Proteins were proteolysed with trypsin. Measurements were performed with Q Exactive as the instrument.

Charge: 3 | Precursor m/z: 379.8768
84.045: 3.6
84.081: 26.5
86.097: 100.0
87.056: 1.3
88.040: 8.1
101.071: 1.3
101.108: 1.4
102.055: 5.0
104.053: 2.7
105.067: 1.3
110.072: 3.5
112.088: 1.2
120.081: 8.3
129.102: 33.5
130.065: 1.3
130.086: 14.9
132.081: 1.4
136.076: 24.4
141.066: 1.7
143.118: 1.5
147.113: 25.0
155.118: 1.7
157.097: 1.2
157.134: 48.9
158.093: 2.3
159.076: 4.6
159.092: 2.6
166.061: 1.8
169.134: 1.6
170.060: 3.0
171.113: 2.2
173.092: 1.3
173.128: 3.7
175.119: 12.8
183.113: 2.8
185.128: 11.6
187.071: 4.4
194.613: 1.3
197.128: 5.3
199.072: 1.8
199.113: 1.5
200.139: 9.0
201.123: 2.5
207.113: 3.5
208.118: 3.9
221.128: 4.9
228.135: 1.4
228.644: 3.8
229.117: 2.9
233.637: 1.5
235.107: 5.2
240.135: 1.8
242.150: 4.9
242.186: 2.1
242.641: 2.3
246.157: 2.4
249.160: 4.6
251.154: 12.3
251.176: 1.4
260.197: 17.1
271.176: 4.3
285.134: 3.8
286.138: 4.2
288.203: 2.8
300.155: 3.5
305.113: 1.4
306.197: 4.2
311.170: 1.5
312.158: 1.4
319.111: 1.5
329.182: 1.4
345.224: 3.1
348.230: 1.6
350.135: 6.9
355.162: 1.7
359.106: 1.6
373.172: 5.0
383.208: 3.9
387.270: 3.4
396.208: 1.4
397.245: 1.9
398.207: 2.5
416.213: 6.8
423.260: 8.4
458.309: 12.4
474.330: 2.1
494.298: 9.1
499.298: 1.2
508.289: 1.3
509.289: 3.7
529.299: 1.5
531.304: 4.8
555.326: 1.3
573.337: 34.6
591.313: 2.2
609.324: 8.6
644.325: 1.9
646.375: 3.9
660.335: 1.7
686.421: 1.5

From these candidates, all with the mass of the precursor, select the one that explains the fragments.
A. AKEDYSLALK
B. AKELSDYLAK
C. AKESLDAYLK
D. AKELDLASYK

C (AKESLDAYLK). Series b and y, matched ions: 4 for A, 7 for B, 10 for C and 3 for D.

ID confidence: confident
Annotated peaks: imm. L/I at 86.097 | y1-18 at 129.102 | imm. K-17 at 84.081 | y1 at 147.113 | imm. Y at 136.076 | y2 at 260.197 | y1-17 at 130.086 | y4 at 494.298 | b2 at 200.139 | y5 at 609.324 | y3 at 423.260 | imm. D at 88.040 | int DAY at 350.135 | b4 at 416.213 | imm. E at 102.055 | imm. E-18 at 84.045 | b2-17 at 183.113 | b4-18 at 398.207 | y5-18 at 591.313 | y2-18 at 242.186 | b6 at 644.325 | b5 at 529.299 | b3-18 at 311.170 | b3-17 at 312.158 | imm. K at 101.108 | b3 at 329.182
Likely interfering peptide: ALDAVLR (2+), giving y1 at 175.119 | b2 at 185.128 | y2 at 288.203 | b3 at 300.155 | y3 at 387.270 | y4 at 458.309 | y5 at 573.337 | y6 at 686.421